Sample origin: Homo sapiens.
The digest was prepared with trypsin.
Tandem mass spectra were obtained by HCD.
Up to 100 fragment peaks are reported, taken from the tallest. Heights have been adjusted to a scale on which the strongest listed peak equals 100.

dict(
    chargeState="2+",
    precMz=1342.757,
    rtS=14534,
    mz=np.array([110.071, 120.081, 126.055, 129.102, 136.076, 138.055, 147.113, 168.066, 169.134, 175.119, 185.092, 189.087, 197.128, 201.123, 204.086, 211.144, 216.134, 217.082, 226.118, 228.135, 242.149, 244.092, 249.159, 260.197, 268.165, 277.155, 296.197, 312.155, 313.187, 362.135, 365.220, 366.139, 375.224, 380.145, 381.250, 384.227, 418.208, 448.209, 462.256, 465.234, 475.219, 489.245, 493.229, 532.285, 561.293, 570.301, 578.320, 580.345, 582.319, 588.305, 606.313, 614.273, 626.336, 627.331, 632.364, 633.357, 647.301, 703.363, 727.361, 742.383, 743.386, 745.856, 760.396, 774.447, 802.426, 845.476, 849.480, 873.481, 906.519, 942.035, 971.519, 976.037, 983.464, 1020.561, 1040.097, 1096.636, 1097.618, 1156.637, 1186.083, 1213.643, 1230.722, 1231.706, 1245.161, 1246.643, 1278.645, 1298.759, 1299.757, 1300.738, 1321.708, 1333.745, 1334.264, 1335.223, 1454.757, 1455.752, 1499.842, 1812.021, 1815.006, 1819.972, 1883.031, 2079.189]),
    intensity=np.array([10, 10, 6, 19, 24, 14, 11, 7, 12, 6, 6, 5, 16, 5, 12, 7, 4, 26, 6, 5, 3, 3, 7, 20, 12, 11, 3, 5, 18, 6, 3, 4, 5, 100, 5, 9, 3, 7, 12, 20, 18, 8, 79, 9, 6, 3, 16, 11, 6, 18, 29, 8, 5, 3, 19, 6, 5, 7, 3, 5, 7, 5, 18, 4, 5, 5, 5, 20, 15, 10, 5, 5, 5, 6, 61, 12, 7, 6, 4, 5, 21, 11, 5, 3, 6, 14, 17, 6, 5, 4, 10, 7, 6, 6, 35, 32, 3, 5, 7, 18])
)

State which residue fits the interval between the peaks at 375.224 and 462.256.
Taking the difference yields 87.032, in agreement with serine (S), residue mass 87.032.

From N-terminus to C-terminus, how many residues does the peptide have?
25 residues in total.

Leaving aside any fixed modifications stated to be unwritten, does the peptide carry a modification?
No, there is none to report.

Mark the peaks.
147.113 y1 +K, 260.197 y2 +L, 375.224 y3 +D, 462.256 y4 +S, 632.364 y6 +GL, 1020.561 y9 +FLQ, 1230.722 y11 +PI, 1499.842 y14 +PTA, 942.035 y18++, 2079.189 y20 +PV, 1040.097 y20++, 1096.636 y21++ +L, 217.082 b2 +SE, 380.145 b3 +Y, 493.229 b4 +L, 606.313 b5 +L, 703.363 b6 +P, 802.426 b7 +V, 873.481 b8 +A, 129.102 y1-H2O, 743.386 y7-NH3, 849.480 y16-NH3++, 362.135 b3-H2O, 475.219 b4-H2O, 588.305 b5-H2O, 189.087 a2, 465.234 a4, 578.320 a5, 845.476 a8, 1333.745 prec-H2O++, 169.134 PV-CO internal, 185.092 PS internal, 197.128 PV internal, 201.123 LS internal, 211.144 LP internal, 216.134 SK internal, 242.149 LQ internal, 249.159 YL-CO internal, 268.165 PVA internal, 277.155 YL internal, 313.187 PSK internal, 365.220 PVAP internal, 381.250 LPVA internal, 384.227 APSK internal, 580.345 PVAPSK internal, 120.081 F immonium, 136.076 Y immonium

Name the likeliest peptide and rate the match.
SEYLLPVAPSKPTAPIFLQGLSDLK
Confidence: confident

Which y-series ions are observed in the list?
y1, y2, y3, y4, y6, y9, y11, y14, y18, y20 and y21.

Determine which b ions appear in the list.
b2, b3, b4, b5, b6, b7 and b8.

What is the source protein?
Myosin light chain kinase, smooth muscle (MYLK, Q15746), residues 609 to 633.